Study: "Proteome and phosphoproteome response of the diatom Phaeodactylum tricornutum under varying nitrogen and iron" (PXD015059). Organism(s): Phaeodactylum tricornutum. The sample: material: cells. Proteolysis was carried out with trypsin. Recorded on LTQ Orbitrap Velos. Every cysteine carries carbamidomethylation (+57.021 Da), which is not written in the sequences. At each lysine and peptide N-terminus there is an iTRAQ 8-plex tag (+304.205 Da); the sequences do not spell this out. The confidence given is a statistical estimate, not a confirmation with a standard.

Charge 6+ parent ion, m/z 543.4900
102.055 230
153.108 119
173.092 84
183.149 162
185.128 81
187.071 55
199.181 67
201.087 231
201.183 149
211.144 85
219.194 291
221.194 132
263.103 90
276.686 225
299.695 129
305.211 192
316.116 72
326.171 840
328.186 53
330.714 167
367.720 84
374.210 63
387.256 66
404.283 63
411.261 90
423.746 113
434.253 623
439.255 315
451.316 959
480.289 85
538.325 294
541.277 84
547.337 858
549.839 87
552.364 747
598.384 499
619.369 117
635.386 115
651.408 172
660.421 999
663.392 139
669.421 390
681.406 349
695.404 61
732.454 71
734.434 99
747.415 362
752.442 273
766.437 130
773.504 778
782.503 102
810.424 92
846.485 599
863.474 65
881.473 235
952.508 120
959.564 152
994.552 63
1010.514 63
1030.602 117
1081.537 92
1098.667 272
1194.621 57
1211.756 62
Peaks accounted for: y1 451.32 | y2 552.36 | y2^2 276.69 | y3 681.41 | y4 752.44 | b1 434.25 | b2 547.34 | b3 660.42 | b4 773.50 | b7 1098.67 | b8 1211.76 | y3-H2O 663.39 | y4-H2O 734.43 | y4-H2O^2 367.72 | y5-H2O 863.47 | internal AE-CO 173.09 | internal LP-CO 183.15 | internal IA 185.13 | internal AD 187.07 | internal AE 201.09 | internal LP 211.14 | internal FD 263.10 | internal PID 326.17 | internal DIV 328.19 | internal LPID 439.26 | internal PIDIV 538.33 | internal ADK 619.37 | internal PIDIVI 651.41 | internal DKF 695.40 | internal IADK 732.45 | internal ADKF 766.44 | internal DKFD 810.42 | immonium E 102.06 | cleaved tag 305.21
Candidate peptides:
* EILLPIDIVIADKFDAEAETK, 99%
Molecular formula: C128[13C]21H247N32[15N]3O44
Theoretical neutral mass: 3254.8782 Da
Precursor mass error: +5.6 ppm
Intensity explained: 68%
Cleavages seen: 10 of 20
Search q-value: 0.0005
Neutral mass: 3254.896 Da
Order taken from the database: P5-D7, V9-E17